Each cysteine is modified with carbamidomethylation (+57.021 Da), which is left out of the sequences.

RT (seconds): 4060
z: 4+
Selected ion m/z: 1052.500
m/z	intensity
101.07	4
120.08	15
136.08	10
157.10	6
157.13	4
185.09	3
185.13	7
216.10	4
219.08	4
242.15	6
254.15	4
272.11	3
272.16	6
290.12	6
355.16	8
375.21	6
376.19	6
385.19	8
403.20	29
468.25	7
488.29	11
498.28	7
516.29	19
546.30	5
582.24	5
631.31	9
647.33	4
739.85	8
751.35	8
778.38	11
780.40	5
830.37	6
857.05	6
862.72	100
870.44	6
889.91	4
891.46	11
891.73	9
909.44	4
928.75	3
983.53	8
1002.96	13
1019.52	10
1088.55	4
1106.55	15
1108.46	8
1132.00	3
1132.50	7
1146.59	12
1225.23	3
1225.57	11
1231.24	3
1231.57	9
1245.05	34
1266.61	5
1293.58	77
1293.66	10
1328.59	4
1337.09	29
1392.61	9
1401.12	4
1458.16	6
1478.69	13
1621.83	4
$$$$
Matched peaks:
- y3, 376.19
- y5, 546.30
- y7, 780.40
- y8, 909.44
- y12, 1266.61
- y14, 1478.69
- y14(2+), 739.85
- y16(2+), 889.91
- y18(2+), 1002.96
- y20(2+), 1132.00
- y22(2+), 1245.05
- y22(3+), 830.37
- y23(2+), 1293.58
- y23(3+), 862.72
- y24(2+), 1337.09
- y24(3+), 891.73
- y25(2+), 1401.12
- y32(3+), 1231.24
- b2, 185.13
- b3, 272.16
- b4, 403.20
- b5, 516.29
- b8, 870.44
- b9, 983.53
- b10, 1146.59
- b11, 1293.66
- b14, 1621.83
- y24-NH3(2+), 1328.59
- y25-NH3(2+), 1392.61
- b3-H2O, 254.15
- b4-H2O, 385.19
- b5-H2O, 498.28
- a2, 157.13
- a4, 375.21
- a5, 488.29
- int(SP-CO), 157.10
- int(SP), 185.09
- int(QS), 216.10
- int(SM), 219.08
- int(QL), 242.15
- int(ASM-H2O), 272.11
- int(ASM), 290.12
- int(PEQ), 355.16
- int(LPEQ), 468.25
- int(PPEEE), 582.24
- int(PEQLY), 631.31
- int(PEQLYF), 778.38
- imm Q, 101.07
- imm F, 120.08
- imm Y, 136.08
- y20(2+) iso1, 1132.50
- y32(3+) iso1, 1231.57
Proposed sequence: IASMLPEQLYFLQSPPEEEPEYHPDASAQESFAVSNR (very high, 99%)
Molecular formula: C187H276N46O63S; Share of listed intensity explained: 87%; Protein: Myb/SANT-like DNA-binding domain-containing protein 3 (MSANTD3, Q96H12); Observed mass: 4205.971 Da; Order taken from the database: I1-A2, P6-Q8, P16-E17, P20-E21, Y22-H23, P24-D25, A26-Q29, S31-F32, A33-V34, S35-R37

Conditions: Sample source (organism): Homo sapiens. Digestion of the proteins employed trypsin. The data were collected using HCD fragmentation.